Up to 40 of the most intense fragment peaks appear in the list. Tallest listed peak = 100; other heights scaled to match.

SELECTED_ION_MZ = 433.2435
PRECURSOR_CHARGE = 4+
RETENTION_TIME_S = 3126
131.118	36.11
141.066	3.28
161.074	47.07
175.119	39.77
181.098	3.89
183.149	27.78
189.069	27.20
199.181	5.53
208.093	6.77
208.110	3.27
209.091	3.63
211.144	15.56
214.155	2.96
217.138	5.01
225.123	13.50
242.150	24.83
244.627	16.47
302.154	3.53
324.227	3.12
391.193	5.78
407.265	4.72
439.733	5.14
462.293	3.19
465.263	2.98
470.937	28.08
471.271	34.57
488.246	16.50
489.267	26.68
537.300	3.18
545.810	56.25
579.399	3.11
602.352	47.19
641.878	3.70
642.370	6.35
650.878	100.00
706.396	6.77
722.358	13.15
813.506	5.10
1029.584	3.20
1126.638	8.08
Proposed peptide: GMLQPLIVRPHPTDR
Chance of being right: 99%
Lower-ranked matches: none close
PTMs: none | Intensity explained: 75% | Species: Paracoccus denitrificans | Order not fixed by the main ion series: G1-M2, P10-H11, T13-D14
Identified fragments: [(175.119, "y1 +R"), (391.193, "y3 +TD"), (488.246, "y4 +P"), (244.627, "y4 2+"), (722.358, "y6 +PH"), (439.733, "y7 2+ +R"), (489.267, "y8 2+ +V"), (545.810, "y9 2+ +I"), (602.352, "y10 2+ +L"), (650.878, "y11 2+ +P"), (189.069, "b2 +GM"), (302.154, "b3 +L"), (537.300, "y9-NH3 2+"), (641.878, "y11-H2O 2+"), (642.370, "y11-NH3 2+"), (706.396, "y12-NH3 2+"), (161.074, "a2"), (183.149, "int. PL-CO"), (211.144, "int. PL"), (214.155, "int. LQ-CO"), (242.150, "int. LQ"), (324.227, "int. PLI"), (579.399, "int. PLIVR")]

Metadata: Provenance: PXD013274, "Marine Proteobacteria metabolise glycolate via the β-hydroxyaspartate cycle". Species: Paracoccus denitrificans PD1222. Sample conditions: strain: PD1222; material: cells; time: mid-exponential phase; extract: SDS lysate, tryptic peptides (SP3). Digestion of the proteins employed trypsin. The peptides were measured on Q Exactive.